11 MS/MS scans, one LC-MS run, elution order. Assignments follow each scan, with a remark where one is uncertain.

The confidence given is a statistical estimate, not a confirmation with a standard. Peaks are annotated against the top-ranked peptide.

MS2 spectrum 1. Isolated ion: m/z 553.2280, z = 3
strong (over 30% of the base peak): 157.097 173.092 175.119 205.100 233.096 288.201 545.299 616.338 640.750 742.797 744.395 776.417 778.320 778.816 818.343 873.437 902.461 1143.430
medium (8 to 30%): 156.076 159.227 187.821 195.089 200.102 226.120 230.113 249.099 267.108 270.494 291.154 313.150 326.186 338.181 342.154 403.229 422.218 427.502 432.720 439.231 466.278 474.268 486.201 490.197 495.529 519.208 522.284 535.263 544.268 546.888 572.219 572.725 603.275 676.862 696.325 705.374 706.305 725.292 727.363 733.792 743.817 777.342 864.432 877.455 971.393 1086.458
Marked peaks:
173.092,b2
175.119,y1
230.113,b3
291.154,y4^2
338.181,y2
342.154,int(GFH)
466.278,y3
486.201,y7^2
495.529,y12^3
519.208,y13^3
546.888,parent-H2O^3
572.219,y9^2
572.725,y9^2 iso1
640.750,y10^2
696.325,y5
733.792,y12-H2O^2
742.797,y12^2
778.320,y13^2
778.816,y13^2 iso1
971.393,y7
1143.430,y9
Top candidate: TAGFHGDC[+57.0215]DDDKYR at M+1 0.99
Intensity explained: 35%
Protein match: Zinc finger protein-like 1 (Zfpl1, A0A9J7FNE3)
Measured neutral mass: 1656.662 Da (M+1 peak)
Residues whose order the peaks leave open: G6-D7, C8-D9

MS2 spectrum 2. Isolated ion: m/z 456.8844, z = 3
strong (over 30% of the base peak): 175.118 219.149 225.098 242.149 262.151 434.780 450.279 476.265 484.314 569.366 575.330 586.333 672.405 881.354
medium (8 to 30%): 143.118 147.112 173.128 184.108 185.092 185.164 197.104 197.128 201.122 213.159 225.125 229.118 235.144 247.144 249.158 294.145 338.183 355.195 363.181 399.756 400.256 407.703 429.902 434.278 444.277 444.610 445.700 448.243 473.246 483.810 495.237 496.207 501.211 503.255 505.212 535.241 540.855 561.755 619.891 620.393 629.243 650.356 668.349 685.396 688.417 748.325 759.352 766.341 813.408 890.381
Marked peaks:
219.149,a2
247.144,b2
496.207,y9-H2O^2
501.211,y4
503.255,b9^2
505.212,y9^2
561.755,y10^2
748.325,y7-H2O
766.341,y7
881.354,y8
Top candidate: FVLQDGAHHMVD 0.80; something else 0.20
Measured neutral mass: 1367.631 Da

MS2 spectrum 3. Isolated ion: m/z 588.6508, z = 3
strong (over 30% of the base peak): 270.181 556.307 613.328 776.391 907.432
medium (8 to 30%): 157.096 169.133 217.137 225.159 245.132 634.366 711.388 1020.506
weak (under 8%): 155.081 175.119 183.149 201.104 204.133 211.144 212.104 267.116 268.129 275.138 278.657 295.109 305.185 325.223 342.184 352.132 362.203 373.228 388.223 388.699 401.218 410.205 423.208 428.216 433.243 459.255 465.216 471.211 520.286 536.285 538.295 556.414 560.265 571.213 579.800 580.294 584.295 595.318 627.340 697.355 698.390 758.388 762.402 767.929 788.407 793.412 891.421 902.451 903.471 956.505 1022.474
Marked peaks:
175.119,y1
201.104,a2
342.184,b3
520.286,y5-NH3
627.340,y12^2
634.366,y6
711.388,y14^2
767.929,y15^2
956.505,y9
Top candidate: MPLPAPSLGHQPPPAPR at M+1 0.60; something else 0.40
Measured neutral mass: 1762.931 Da (M+1 peak)

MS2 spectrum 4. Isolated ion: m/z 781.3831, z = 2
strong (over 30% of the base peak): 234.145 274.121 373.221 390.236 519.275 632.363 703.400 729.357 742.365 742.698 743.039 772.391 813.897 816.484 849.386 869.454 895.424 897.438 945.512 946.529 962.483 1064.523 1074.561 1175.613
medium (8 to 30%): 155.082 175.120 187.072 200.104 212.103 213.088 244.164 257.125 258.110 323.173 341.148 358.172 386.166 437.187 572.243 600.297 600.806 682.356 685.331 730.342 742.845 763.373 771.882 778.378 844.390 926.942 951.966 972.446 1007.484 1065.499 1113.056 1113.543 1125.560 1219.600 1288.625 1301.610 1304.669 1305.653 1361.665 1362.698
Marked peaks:
200.104,b3
234.145,y2
257.125,b4
258.110,int(AGE)
358.172,a5
386.166,b5
390.236,y4
519.275,y5
632.363,y6
703.400,y7
771.882,parent-H2O^2
772.391,parent-NH3^2
816.484,y8
945.512,y9
1074.561,y10
1175.613,y11
1304.669,y12
1361.665,y13
Top candidate: GAAGETEELALEGVSK at M+1 0.90
Intensity explained: 35%
Measured neutral mass: 1560.752 Da (M+1 peak)
Residues whose order the peaks leave open: G1-A3, G13-V14, S15-K16

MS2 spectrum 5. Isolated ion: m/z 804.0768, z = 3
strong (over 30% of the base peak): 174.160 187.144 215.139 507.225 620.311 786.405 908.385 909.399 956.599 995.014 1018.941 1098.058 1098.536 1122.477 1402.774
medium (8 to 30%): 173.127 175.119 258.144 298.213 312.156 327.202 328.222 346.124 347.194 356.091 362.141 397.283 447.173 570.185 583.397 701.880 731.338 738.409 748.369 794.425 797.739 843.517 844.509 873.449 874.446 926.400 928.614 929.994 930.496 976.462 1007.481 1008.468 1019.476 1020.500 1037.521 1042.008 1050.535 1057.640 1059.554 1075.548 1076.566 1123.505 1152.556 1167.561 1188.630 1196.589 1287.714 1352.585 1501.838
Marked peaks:
187.144,a2
215.139,b2
258.144,y2-H2O
328.222,b3
346.124,int(TED)
347.194,y3
447.173,int(TTED)
507.225,y4
583.397,b5
620.311,y5
701.880,b12^2
731.338,y6-NH3
748.369,y6
797.739,parent-H2O^3
843.517,b7
908.385,y7
956.599,b8
1007.481,y8
1057.640,b9
1098.058,y18^2
1122.477,y9
1287.714,b11
1352.585,y11
1402.774,b12
1501.838,b13
Top candidate: TLLVRPYITTEDVC[+57.0215]QLC[+57.0215]AEK at M+1 0.99
Intensity explained: 49%
Measured neutral mass: 2409.209 Da (M+1 peak)
Residues whose order the peaks leave open: T1-L2, V4-R5, P6-Y7, T10-E11, A18-K20

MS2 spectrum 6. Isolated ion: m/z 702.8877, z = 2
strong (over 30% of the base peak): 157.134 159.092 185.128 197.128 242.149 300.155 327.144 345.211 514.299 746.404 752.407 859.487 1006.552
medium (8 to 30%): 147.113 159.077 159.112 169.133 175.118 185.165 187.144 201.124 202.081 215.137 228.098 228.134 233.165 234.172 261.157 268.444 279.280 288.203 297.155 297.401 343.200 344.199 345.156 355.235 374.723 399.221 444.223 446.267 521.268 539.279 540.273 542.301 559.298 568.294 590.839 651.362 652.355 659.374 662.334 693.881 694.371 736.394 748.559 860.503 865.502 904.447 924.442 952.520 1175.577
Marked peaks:
147.113,y1
159.077,a2
300.155,b3
345.211,y3
399.221,b4
659.374,b6
693.881,parent-H2O^2
694.371,parent-NH3^2
746.404,b7
859.487,y8
1006.552,y9
Top candidate: ADLVFISVNTPTK 0.98
Intensity explained: 31%
Measured neutral mass: 1403.761 Da
Residues whose order the peaks leave open: A1-L3, V8-T10, P11-T12

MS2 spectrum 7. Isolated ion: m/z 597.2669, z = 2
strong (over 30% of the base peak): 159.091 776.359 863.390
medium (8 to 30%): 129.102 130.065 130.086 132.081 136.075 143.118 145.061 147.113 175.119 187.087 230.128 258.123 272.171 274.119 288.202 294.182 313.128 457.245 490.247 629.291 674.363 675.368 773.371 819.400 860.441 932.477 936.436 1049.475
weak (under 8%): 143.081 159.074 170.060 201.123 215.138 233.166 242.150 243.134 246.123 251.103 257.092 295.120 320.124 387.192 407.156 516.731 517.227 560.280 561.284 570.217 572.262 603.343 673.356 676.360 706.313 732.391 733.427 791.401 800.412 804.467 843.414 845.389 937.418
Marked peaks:
129.102,y1-H2O
130.086,y1-NH3
136.075,imm. Y
145.061,b2
147.113,y1
159.091,imm. W
246.123,int(SW-CO)
274.119,int(SW)
294.182,y2
313.128,b3-H2O
320.124,int(FGD)
407.156,int(SFGD)
457.245,y3
516.731,y8-NH3^2
629.291,y5
776.359,y6
845.389,y7-H2O
863.390,y7
1049.475,y8
Top candidate: GSWSFGDYFK 0.99
Intensity explained: 52%
Protein match: Alanine--tRNA ligase (Aars1, G3IG23)
Measured neutral mass: 1192.519 Da
Residues whose order the peaks leave open: G1-S2, G6-D7

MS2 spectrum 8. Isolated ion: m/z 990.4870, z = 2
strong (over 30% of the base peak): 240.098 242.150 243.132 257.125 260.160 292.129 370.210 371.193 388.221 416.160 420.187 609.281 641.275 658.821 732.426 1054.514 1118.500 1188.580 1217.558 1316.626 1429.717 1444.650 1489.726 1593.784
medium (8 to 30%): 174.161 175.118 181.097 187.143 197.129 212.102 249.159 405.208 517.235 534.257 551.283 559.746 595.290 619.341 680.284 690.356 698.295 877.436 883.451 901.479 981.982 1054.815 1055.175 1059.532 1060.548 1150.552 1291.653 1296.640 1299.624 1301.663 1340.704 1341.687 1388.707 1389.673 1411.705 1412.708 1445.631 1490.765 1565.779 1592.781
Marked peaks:
242.150,y2-H2O
243.132,y2-NH3
260.160,y2
370.210,y3-H2O
371.193,y3-NH3
388.221,y3
416.160,b4
420.187,int(YQQ)
534.257,y4-NH3
551.283,y4
641.275,b6
680.284,b7-H2O
698.295,b7
981.982,parent-NH3^2
1118.500,b11
1217.558,b12
1299.624,b13-NH3
1316.626,b13
1411.705,b14-H2O
1412.708,b14-NH3
1429.717,b14
1592.781,b15
1593.784,b15 iso1
Top candidate: TGPC[+57.0215]PQGPPPEVVIYQQL 0.90
Intensity explained: 46%
Protein match: Prostaglandin reductase 1 (Ptgr1, A0A8C2LI73)
Measured neutral mass: 1978.959 Da
Residues whose order the peaks leave open: T1-C4, P5-Q6, P8-E11, Q17-L18

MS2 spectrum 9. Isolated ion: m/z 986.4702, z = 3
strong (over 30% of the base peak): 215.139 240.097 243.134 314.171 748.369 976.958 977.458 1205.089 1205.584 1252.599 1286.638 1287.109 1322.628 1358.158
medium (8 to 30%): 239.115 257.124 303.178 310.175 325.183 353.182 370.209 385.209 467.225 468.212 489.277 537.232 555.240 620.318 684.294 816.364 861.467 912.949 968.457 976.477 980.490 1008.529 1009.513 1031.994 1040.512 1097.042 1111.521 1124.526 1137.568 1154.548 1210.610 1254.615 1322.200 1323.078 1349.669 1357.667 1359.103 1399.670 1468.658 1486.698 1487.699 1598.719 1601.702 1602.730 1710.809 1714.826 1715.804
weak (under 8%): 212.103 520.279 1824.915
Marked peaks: -
Top candidate: unknown
Measured neutral mass: 2956.389 Da

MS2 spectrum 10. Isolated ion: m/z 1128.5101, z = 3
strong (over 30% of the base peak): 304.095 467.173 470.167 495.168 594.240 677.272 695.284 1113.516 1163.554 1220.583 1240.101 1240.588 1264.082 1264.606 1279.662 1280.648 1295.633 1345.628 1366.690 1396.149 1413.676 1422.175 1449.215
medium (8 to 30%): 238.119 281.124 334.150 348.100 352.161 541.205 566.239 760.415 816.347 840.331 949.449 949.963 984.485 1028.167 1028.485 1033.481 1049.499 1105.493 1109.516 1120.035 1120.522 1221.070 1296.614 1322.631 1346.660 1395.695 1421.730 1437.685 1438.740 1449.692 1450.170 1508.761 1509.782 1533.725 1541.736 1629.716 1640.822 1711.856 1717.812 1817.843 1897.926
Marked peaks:
348.100,b3
467.173,a4
495.168,b4
566.239,a5
594.240,b5
677.272,b6-H2O
695.284,b6
760.415,y7
840.331,b7-H2O
984.485,y20^2
1113.516,y22^2
1279.662,y12
1366.690,y13
1508.761,y15
Top candidate: C[+39.9949]FGFVTYSNVEEADAAMAASPHAVDGNTVELK 0.40; something else 0.60
Measured neutral mass: 3382.508 Da

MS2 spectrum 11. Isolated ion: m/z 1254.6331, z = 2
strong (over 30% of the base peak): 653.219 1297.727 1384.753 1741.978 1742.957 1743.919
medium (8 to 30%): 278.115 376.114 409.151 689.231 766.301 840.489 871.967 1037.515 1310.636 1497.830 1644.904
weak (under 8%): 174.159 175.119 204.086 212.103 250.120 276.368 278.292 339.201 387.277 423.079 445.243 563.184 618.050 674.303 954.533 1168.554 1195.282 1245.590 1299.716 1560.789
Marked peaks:
175.119,y1
212.103,int(NP)
250.120,a2
278.115,b2
376.114,int(MED)
387.277,y3
409.151,b3
445.243,int(PFLS)
653.219,b5
766.301,b6
840.489,y7
954.533,y8
1297.727,y11
1384.753,y12
1497.830,y13
1644.904,y14
1741.978,y15
Top candidate: NYMEDIPFLSPVFNPQEVLVR at M+1 0.99
Intensity explained: 58%
Measured neutral mass: 2507.252 Da (M+1 peak)
Residues whose order the peaks leave open: N1-Y2, E4-D5, P11-F13, P15-V18, L19-V20

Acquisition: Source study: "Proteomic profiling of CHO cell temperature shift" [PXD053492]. The biological material was derived from Cricetulus griseus. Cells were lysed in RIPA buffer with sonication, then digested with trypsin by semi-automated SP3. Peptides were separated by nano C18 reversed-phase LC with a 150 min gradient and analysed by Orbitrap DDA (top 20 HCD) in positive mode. Experimental condition: strain: CHO-K1 (monoclonal antibody producing); material: cells; medium: SFM-II; treatment: temperature shift to 31 °C. Enzyme used for proteolysis: trypsin. The instrument was Orbitrap Eclipse, and the fragmentation method was HCD.